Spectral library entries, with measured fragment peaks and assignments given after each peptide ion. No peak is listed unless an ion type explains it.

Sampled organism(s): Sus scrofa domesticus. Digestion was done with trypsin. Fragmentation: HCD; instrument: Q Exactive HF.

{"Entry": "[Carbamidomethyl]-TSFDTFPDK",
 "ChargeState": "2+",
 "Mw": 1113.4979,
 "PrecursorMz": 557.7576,
 "ions": [[84.081, 13.3, "immonium K-17"], [120.081, 45.4, "immonium F"], [129.102, 23.1, "y1-18"], [130.087, 9.4, "y1-17"], [131.082, 50.4, "a1"], [147.113, 22.8, "y1"], [185.092, 3.1, "int. PD-28"], [207.113, 7.2, "int. SF-28"], [213.087, 10.6, "int. PD"], [217.081, 4.2, "int. DT"], [218.114, 18.7, "a2"], [228.098, 15.7, "b2-18"], [235.108, 4.4, "int. SF"], [246.108, 15.6, "b2"], [262.140, 13.9, "y2"], [263.102, 6.2, "int. FD"], [341.182, 8.4, "y3-18"], [346.140, 8.9, "int. FDT-18"], [359.193, 100.0, "y3"], [360.155, 2.5, "int. FPD"], [364.149, 9.6, "int. FDT"], [451.182, 3.3, "int. SFDT"], [506.262, 11.1, "y4"], [607.309, 12.5, "y5"], [722.336, 15.8, "y6"], [869.404, 19.5, "y7"], [956.440, 7.9, "y8"]]}
P(correct): 0.85

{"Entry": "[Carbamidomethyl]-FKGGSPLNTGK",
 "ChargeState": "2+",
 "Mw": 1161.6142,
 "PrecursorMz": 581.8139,
 "ions": [[84.081, 29.0, "immonium K-17"], [86.097, 6.4, "immonium L/I"], [101.108, 1.5, "immonium K"], [120.081, 3.2, "immonium F"], [129.102, 60.2, "y1-18"], [130.086, 3.4, "y1-17"], [147.113, 4.5, "y1"], [177.102, 100.0, "a1"], [183.149, 2.3, "int. PL-28"], [186.124, 3.2, "y2-18"], [204.134, 8.6, "y2"], [211.144, 1.9, "int. PL"], [305.182, 8.2, "y3"], [316.165, 1.8, "b6^2+"], [325.187, 3.6, "int. PLN"], [333.192, 12.2, "b2"], [402.197, 2.3, "y4-17"], [412.220, 2.5, "int. SPLN"], [419.226, 6.7, "y4"], [426.236, 1.5, "int. PLNT"], [470.766, 2.0, "y10-18^2+"], [471.256, 2.1, "y10-17^2+"], [479.770, 10.6, "y10^2+"], [611.353, 1.4, "y6-18"], [612.336, 1.7, "y6-17"], [629.362, 15.9, "y6"], [716.389, 2.2, "y7"], [773.417, 4.8, "y8"], [812.431, 3.7, "y9-18"], [813.418, 5.2, "y9-17"], [830.436, 50.6, "y9"], [958.532, 6.3, "y10"]]}
P(correct): 0.85